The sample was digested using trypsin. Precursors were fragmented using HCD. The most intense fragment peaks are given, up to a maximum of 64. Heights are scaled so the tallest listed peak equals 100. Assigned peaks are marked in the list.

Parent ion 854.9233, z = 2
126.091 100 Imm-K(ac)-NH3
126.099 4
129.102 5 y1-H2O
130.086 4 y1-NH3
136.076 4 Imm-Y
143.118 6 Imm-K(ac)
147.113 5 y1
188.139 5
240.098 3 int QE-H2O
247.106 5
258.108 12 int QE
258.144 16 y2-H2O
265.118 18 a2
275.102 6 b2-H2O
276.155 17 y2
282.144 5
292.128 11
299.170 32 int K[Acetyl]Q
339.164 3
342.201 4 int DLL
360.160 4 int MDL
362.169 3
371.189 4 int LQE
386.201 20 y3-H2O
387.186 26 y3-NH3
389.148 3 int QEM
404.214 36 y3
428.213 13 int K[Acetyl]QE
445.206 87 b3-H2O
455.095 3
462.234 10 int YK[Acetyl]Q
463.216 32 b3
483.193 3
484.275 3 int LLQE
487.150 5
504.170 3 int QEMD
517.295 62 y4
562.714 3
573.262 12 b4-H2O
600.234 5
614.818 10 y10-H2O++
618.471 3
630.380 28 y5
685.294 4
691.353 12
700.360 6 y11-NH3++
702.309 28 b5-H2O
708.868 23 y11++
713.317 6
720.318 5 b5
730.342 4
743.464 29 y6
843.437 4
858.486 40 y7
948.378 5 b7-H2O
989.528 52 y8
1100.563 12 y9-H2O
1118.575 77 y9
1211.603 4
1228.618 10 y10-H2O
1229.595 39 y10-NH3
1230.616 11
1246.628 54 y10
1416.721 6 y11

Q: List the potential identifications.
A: {"EYK[Acetyl]QEMDLLLQEK": "very high"}

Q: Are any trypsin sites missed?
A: No, none.

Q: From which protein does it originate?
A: Zinc finger C4H2 domain-containing protein (ZC4H2, Q9NQZ6), residues 47 to 59.

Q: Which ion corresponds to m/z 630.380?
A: That peak, m/z 630.380, is y5: the last 5 residues (LLQEK), charge 1+.

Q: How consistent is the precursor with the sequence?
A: The calculated m/z comes out at 854.9267, for an error of -4.0 ppm.